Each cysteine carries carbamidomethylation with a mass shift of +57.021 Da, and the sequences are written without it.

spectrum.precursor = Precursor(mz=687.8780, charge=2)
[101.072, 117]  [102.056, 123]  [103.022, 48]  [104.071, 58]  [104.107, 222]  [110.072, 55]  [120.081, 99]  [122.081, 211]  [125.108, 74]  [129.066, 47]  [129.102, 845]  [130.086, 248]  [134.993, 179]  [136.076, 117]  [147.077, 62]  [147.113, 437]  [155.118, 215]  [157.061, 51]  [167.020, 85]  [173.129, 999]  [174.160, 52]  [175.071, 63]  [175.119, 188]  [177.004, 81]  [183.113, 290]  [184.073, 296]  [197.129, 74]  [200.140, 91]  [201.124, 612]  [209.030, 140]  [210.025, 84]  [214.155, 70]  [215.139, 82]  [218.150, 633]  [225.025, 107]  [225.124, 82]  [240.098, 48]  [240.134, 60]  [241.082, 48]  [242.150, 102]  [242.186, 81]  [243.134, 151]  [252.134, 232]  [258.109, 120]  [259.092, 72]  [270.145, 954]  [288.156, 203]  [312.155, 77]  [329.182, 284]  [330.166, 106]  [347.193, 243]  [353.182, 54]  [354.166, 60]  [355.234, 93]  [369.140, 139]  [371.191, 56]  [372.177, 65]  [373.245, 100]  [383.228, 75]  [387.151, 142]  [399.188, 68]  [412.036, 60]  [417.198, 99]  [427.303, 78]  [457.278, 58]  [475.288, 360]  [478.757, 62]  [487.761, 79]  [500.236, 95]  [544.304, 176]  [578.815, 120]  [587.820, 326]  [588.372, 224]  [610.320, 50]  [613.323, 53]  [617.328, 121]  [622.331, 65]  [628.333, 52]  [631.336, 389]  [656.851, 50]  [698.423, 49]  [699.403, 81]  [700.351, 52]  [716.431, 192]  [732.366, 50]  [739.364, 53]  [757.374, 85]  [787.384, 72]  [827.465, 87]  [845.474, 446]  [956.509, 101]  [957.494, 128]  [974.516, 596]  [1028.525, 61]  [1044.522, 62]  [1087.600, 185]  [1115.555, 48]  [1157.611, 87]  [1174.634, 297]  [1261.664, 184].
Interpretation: LSSLEEQLKEAK (99%)
Calculated monoisotopic mass: 1373.7402 Da
Error: +0.9 ppm
Intensity explained: 76%
Cleavages seen: 11 of 11
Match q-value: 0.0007
Stretches of unproven order: none
Assigned peaks:
  101.072 imm Q
  102.056 imm E
  129.102 y1-H2O
  130.086 y1-NH3
  147.077 int. SS-CO
  147.113 y1
  157.061 int. SS-H2O
  173.129 a2
  175.071 int. SS
  183.113 b2-H2O
  200.140 y2-H2O
  201.124 b2
  214.155 int. QL-CO
  215.139 int. LE-CO
  218.150 y2
  225.124 int. LE-H2O
  240.098 int. EQ-H2O
  241.082 int. EE-H2O
  242.150 int. QL
  242.186 int. LK
  243.134 int. LE
  258.109 int. EQ
  259.092 int. EE
  270.145 b3-H2O
  288.156 b3
  329.182 y3-H2O
  330.166 y3-NH3
  347.193 y3
  353.182 int. EQL-H2O
  354.166 int. LEE-H2O
  369.140 int. EEQ-H2O
  371.191 int. EQL
  372.177 int. LEE
  383.228 b4-H2O
  387.151 int. EEQ
  417.198 int. SSLE
  457.278 y4-H2O
  475.288 y4
  478.757 y8-H2O^2
  487.761 y8^2
  500.236 int. LEEQ
  544.304 y9^2
  578.815 y10-H2O^2
  587.820 y10^2
  588.372 y5
  622.331 y11-H2O^2
  631.336 y11^2
  698.423 y6-H2O
  699.403 y6-NH3
  716.431 y6
  787.384 b7
  827.465 y7-H2O
  845.474 y7
  956.509 y8-H2O
  957.494 y8-NH3
  974.516 y8
  1087.600 y9
  1157.611 b10
  1174.634 y10
  1261.664 y11

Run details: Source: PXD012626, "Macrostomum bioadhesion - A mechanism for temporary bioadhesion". Origin (species): Macrostomum lignano. The sample: strain: DV1. Digestion: trypsin. Fragment spectra were generated by HCD and measured on Q Exactive.